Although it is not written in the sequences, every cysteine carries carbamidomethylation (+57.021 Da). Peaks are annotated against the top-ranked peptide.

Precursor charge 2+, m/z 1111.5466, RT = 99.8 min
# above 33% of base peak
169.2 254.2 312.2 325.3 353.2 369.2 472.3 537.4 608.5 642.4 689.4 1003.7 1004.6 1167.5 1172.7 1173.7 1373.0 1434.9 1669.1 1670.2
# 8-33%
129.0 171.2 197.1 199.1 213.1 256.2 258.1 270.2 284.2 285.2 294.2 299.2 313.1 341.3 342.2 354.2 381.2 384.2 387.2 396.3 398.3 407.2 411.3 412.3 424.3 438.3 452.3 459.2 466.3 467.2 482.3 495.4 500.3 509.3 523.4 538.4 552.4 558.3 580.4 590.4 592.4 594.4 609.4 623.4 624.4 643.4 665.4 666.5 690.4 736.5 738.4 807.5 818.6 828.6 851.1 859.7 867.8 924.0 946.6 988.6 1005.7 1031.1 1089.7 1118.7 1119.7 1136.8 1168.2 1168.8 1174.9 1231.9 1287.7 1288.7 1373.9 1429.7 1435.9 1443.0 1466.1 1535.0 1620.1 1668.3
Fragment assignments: 1172.7 is y11, 312.2 is b3, 1173.7 is y11 13C, 169.2 is a2, 1434.9 is y13, 689.4 is b6, 472.3 is y4, 197.1 is b2, 294.2 is b3-18, 1287.7 is y12, 284.2 is a3, 1435.9 is y13 13C, 690.4 is b6 13C, 818.6 is y8, 411.3 is b4, 558.3 is b5, 946.6 is y9, 1288.7 is y12 13C
Putative IDs:
- VPDVFMVFDPEQSGTTPLSR (99%)
Calculated monoisotopic mass: 2221.0725 Da; Explained intensity: 23%; Bonds covered: 11 of 19; Protein match: Uncharacterized protein (TGME49_214880, S8GDJ8); Protein positions: 824-843; Protein's organism: Toxoplasma gondii; Neutral mass: 2221.079 Da; Order not shown by the fragments: V1-P2, P10-E11, S13-T16, P17-R20

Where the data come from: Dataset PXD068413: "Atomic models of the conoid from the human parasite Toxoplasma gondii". Material from Toxoplasma gondii was analysed. Protein digestion was performed with trypsin. Measured on Orbitrap Eclipse. MS2 resolution: low (0.5 m/z tolerance).